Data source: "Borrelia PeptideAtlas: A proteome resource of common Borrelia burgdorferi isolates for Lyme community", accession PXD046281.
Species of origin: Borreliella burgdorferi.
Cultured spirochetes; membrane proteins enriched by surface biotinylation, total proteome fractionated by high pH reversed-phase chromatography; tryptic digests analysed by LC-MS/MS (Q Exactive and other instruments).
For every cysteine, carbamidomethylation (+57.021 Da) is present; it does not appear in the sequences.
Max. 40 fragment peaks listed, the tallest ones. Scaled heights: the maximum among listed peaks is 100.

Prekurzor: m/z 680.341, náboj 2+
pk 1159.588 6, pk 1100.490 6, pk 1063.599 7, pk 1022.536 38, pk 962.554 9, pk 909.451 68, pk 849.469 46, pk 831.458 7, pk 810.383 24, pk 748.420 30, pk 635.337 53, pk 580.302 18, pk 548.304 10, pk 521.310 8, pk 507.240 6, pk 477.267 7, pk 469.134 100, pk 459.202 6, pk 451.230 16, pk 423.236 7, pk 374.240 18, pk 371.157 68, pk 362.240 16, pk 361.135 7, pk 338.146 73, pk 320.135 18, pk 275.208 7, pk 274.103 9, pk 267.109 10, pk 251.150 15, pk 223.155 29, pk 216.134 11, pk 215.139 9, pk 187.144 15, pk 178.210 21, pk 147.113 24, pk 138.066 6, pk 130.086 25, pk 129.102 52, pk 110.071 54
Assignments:
147.113	y1+ +K
374.240	y4+ +GGI
521.310	y5+ +F
810.383	y7+ +EC
909.451	y8+ +V
1022.536	y9+ +I
1159.588	y10+ +H
580.302	y10++
338.146	b3+ +AEH
451.230	b4+ +I
1100.490	b10+
129.102	y1-H2O+
130.086	y1-NH3+
320.135	b3-H2O+
423.236	a4+
223.155	int. HI-CO
251.150	int. HI
267.109	int. EH
110.071	imm. H
Candidates, best first:
1. AEHIVECFGGIK (confidence 0.99)
Modifications: only the fixed ones
Calculated monoisotopic mass: 1358.6653 Da
Cleavages seen: 8 of 11